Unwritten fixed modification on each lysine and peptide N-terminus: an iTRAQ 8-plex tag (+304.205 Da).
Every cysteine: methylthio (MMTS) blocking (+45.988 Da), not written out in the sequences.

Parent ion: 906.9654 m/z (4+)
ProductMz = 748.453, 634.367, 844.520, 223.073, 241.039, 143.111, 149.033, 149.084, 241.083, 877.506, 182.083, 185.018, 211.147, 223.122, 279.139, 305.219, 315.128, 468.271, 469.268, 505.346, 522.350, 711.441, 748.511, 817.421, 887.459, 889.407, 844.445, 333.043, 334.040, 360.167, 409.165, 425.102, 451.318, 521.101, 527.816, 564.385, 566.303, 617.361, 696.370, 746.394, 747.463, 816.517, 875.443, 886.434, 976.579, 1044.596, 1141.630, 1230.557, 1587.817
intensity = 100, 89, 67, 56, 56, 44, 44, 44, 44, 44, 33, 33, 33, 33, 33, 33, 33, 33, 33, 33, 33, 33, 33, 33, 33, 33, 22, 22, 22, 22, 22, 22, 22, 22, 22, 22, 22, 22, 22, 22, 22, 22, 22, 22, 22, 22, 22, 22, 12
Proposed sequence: SLEPLPSSGPDFGGLGEEAEFVEVEPEAK
Probability correct: 90%
Modifications: only the fixed ones
Chemical formula: C148[13C]14H250N36[15N]2O55
Precursor error: -0.5 ppm
Matched intensity: 25%
Bond coverage: 7 of 28
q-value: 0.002
Neutral mass: 3623.832 Da
Residues the ladder does not order: S1-E3, P4-L5, P6-E23, P26-E27
Fragment ions: y1 = 451.318, y2 = 522.350, b3 = 634.367, y4 = 748.453, a5 = 816.517, b5 = 844.520, y5 = 877.506, y6 = 976.579

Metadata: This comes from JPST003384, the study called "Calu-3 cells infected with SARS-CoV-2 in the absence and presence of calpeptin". Source species: Homo sapiens. Enzyme: trypsin. Source instrument: TripleTOF 5600.